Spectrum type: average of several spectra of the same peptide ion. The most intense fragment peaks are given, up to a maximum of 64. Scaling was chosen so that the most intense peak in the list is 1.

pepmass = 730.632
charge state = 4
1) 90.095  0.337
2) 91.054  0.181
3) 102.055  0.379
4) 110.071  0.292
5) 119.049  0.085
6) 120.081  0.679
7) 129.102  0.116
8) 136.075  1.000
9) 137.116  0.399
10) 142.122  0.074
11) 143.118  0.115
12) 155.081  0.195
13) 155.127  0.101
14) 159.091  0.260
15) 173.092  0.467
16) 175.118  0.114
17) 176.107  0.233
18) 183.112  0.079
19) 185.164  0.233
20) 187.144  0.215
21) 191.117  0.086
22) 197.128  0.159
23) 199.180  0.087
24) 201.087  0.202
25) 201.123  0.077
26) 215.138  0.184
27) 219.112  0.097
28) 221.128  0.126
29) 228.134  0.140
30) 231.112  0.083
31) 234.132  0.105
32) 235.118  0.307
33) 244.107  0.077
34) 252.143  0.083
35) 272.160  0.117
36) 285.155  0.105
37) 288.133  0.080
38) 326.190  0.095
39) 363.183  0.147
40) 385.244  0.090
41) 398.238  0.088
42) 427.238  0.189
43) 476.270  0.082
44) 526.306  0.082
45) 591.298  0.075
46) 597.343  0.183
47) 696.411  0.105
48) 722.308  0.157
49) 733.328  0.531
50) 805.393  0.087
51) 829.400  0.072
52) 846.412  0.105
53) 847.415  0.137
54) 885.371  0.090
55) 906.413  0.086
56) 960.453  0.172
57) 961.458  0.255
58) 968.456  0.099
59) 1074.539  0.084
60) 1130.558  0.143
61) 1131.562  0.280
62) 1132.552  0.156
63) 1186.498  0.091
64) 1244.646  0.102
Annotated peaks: 155.127 is y1 +K[Label:13C(6)15N(2)]; 326.190 is y3 +GN; 427.238 is y4 +T; 526.306 is y5 +V; 597.343 is y6 +A; 696.411 is y7 +V; 201.087 is b2 +AE; 1186.498 is b11; 137.116 is y1-H2O; 252.143 is y2-NH3; 173.092 is a2; 272.160 is int AVT; 398.238 is int VLNA; 102.055 is imm E; 110.071 is imm H; 136.075 is imm Y
Candidates, best first:
#1 AEYTPHVDTGDYIIVLNADK[Label:13C(6)15N(2)]VAVTGNK[Label:13C(6)15N(2)] 90%
PTMs: a heavy SILAC label on K20 and a heavy SILAC label on K27; Elemental formula: C117[13C]12H203N29[15N]4O43; Share of listed intensity explained: 34%; Source protein: Large ribosomal subunit protein uL13 (rplM, P0AA10); Location: 42-68; Taxon: Escherichia coli

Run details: Sample from Escherichia coli. Precursor fragmentation: HCD.